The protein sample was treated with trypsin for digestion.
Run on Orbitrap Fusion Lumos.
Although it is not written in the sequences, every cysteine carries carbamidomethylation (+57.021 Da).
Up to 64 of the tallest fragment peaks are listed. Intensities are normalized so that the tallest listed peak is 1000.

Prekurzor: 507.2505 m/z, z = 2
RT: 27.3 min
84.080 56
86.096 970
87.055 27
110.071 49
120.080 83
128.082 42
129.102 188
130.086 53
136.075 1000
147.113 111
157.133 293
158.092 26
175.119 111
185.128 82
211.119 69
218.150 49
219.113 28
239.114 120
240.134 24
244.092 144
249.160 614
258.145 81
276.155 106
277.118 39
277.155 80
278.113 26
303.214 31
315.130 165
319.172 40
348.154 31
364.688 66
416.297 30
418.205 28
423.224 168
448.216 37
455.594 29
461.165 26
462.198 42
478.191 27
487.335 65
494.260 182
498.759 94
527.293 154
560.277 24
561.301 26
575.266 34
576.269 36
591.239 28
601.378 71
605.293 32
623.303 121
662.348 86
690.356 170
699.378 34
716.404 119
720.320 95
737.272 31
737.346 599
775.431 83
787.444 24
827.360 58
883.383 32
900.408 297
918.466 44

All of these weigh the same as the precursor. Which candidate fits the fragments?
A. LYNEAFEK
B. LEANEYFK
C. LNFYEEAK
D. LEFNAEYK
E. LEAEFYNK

Option A: LYNEAFEK. Totals of matched b and y ions: 8 for A, 3 for B, 3 for C, 2 for D and 2 for E.

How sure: 0.99
Peak labels: 84.080 is immonium K-NH3, 86.096 is immonium L/I, 87.055 is immonium N, 120.080 is immonium F, 129.102 is y1-H2O, 130.086 is y1-NH3, 136.075 is immonium Y, 147.113 is y1, 219.113 is AF internal, 244.092 is NE internal, 249.160 is a2, 258.145 is y2-H2O, 276.155 is y2, 277.118 is FE internal, 277.155 is b2, 278.113 is YN internal, 315.130 is NEA internal, 348.154 is EAF internal, 423.224 is y3, 462.198 is NEAF internal, 478.191 is YNEA internal, 494.260 is y4, 605.293 is y5-H2O, 623.303 is y5, 720.320 is y6-NH3, 737.346 is y6, 883.383 is y7-NH3, 900.408 is y7
Another precursor seems to contribute: QRIEYIDNALKR, 3+, precursor 506.95. Ions: 175.119 is y1, 303.214 is y2, 416.297 is y3, 487.335 is y4, 527.293 is b4, 601.378 is y5, 690.356 is b5, 716.404 is y6, 918.466 is b7